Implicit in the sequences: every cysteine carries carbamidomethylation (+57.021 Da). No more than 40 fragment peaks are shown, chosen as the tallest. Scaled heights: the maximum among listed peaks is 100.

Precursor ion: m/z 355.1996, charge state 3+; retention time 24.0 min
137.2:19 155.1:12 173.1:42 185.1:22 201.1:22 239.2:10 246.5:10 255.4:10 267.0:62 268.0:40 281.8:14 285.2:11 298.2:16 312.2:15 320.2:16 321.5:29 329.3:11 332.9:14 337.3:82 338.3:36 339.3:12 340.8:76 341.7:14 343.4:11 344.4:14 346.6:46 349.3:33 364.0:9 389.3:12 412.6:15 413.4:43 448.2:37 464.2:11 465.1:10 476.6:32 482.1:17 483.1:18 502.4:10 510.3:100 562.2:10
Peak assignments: 155.1: y1 +K(+8) | 389.3: y3 +FS | 502.4: y4 +I | 364.0: y6++ +SH | 413.4: y7++ +V | 482.1: y8++ +H | 239.2: b2 +TH | 562.2: b5 +VSH | 281.8: b5++ | 137.2: y1-H2O | 320.2: y5++ or b3-H2O | 349.3: precursor-H2O+++
Best candidate: THVSHIFSK(+8)
How sure: fairly high
Elemental formula: C42[13C]6H74N12[15N]2O13 | Share of listed intensity explained: 20% | Cleavages seen: 6 of 8 | Protein: DNA-binding response regulator (NWMN_1740, A0A0H3K994) | Position in protein: 180-188 | Species: Staphylococcus aureus | Measured neutral mass: 1062.577 Da

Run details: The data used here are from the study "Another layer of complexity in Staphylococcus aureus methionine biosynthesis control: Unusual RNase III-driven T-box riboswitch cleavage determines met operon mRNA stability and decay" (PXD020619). organism=Staphylococcus aureus subsp. aureus str. Newman. Proteins were cut into peptides with trypsin. Fragmentation was done with CID. Fragment masses are of low resolution, good to about 0.5 m/z.